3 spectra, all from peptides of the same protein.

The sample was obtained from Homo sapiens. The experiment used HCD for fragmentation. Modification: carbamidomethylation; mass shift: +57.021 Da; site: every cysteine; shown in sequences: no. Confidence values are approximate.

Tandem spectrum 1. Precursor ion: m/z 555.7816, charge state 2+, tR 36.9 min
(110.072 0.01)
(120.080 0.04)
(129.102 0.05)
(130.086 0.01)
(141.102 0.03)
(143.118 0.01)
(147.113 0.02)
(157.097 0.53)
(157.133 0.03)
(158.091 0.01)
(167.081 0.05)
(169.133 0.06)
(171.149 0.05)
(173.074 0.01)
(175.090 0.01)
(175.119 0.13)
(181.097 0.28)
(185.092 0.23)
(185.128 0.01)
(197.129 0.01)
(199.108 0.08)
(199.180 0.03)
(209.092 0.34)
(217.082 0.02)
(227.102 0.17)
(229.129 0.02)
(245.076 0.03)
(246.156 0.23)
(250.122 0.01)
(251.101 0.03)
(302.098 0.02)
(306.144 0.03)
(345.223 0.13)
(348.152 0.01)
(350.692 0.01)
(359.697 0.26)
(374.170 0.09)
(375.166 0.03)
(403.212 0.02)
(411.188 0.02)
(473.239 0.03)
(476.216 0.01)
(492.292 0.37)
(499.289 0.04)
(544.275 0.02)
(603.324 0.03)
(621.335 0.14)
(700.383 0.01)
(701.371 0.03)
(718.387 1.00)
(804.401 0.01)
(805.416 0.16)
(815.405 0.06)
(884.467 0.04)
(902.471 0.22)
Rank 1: (pyro)-QPPSPEFVAR (secure)
Identified fragments: 718.387: y(6), 157.097: internal PS-CO, 492.292: y(4), 209.092: b(2), 181.097: a(2), 359.697: y(6)^2+, 185.092: internal PS, 246.156: y(2), 902.471: y(8), 227.102: internal PE, 805.416: y(7), 621.335: y(5), 345.223: y(3), 175.119: y(1), 374.170: internal PEF, 199.108: internal PE-CO, 167.081: internal PS-H2O, 884.467: y(8)-H2O, 120.080: imm(F), 306.144: b(3), 375.166: b(4)-H2O, 603.324: y(5)-H2O, 473.239: internal PEFV, 411.188: internal PSPE, 403.212: y(7)^2+, 229.129: y(2)-NH3, 544.275: internal PEFVA, 700.383: y(6)-H2O, 350.692: y(6)-H2O^2+, 158.091: y(1)-NH3

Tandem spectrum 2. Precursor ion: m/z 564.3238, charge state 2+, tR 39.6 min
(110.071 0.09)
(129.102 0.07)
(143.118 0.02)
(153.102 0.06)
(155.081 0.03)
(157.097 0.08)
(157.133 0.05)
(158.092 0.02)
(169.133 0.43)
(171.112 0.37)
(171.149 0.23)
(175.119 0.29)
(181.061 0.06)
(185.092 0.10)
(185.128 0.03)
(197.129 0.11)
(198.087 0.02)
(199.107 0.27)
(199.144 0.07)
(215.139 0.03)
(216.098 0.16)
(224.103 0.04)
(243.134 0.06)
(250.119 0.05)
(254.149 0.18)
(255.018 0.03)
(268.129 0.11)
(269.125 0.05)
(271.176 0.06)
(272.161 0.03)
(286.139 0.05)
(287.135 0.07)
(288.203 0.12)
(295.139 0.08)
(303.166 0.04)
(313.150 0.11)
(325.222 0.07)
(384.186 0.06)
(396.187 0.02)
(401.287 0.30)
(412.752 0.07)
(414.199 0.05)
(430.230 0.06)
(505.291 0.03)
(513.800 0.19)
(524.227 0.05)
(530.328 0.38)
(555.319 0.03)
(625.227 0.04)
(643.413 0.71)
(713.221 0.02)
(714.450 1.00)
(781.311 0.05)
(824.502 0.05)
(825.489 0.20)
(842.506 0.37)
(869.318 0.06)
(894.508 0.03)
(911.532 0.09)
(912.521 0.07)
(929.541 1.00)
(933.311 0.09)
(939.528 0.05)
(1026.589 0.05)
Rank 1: TPSQALEIIR (secure)
Identified fragments: 929.541: y(8), 714.450: y(6), 643.413: y(5), 530.328: y(4), 171.112: a(2), 842.506: y(7), 401.287: y(3), 175.119: y(1), 199.107: b(2), 825.489: y(7)-NH3, 513.800: y(9)^2+, 216.098: internal SQ, 288.203: y(2), 313.150: internal PSQ, 268.129: b(3)-H2O, 185.092: internal PS, 911.532: y(8)-H2O, 157.097: internal PS-CO, 295.139: internal PSQ-H2O, 912.521: y(8)-NH3, 287.135: internal SQA, 412.752: y(7)-H2O^2+, 243.134: internal LE, 384.186: internal PSQA, 271.176: y(2)-NH3, 414.199: b(4), 269.125: internal SQA-H2O, 157.133: internal AL-CO, 1026.589: y(9), 824.502: y(7)-H2O, 286.139: b(3), 215.139: internal LE-CO, 555.319: parent-H2O^2+, 185.128: internal AL, 505.291: y(9)-NH3^2+, 158.092: y(1)-NH3, 198.087: internal SQ-H2O, 396.187: b(4)-H2O

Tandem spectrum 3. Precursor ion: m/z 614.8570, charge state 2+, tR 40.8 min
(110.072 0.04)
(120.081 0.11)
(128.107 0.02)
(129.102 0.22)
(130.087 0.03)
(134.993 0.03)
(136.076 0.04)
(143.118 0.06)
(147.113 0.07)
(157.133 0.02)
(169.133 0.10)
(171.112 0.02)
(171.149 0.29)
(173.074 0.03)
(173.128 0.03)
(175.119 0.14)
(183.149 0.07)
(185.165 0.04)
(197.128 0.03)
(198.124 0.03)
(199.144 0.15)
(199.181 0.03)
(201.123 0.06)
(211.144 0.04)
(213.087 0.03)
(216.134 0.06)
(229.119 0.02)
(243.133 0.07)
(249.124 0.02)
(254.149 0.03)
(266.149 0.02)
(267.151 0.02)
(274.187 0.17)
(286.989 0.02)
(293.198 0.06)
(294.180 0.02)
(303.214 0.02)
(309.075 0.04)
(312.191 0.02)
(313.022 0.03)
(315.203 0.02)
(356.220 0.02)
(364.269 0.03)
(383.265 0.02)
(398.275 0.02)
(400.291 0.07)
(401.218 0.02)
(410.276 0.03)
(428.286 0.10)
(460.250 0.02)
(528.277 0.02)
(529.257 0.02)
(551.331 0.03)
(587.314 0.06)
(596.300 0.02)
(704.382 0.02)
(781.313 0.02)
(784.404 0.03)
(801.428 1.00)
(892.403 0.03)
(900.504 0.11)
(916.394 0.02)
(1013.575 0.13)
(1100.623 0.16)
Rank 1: KSLVPLMGEVR (secure)
Identified fragments: 801.428: y(7), 274.187: y(2), 175.119: y(1), 1013.575: y(9), 900.504: y(8), 428.286: b(4), 169.133: internal VP-CO, 400.291: a(4), 183.149: internal PL-CO, 216.134: b(2), 201.123: internal SL, 211.144: internal PL, 784.404: y(7)-NH3, 173.128: internal SL-CO, 198.124: b(2)-H2O, 410.276: b(4)-H2O, 197.128: internal VP, 704.382: y(6), 312.191: b(3)-NH3, 460.250: y(4), 229.119: internal EV, 401.218: y(7)^2+

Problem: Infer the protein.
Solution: Guanidino acid hydrolase, mitochondrial (AGMAT, Q9BSE5).

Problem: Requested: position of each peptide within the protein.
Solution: QPPSPEFVAR (43-52), KSLVPLMGEVR (253-263), TPSQALEIIR (297-306).

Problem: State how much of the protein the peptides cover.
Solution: The protein has 352 residues and they cover 31 of them (9%).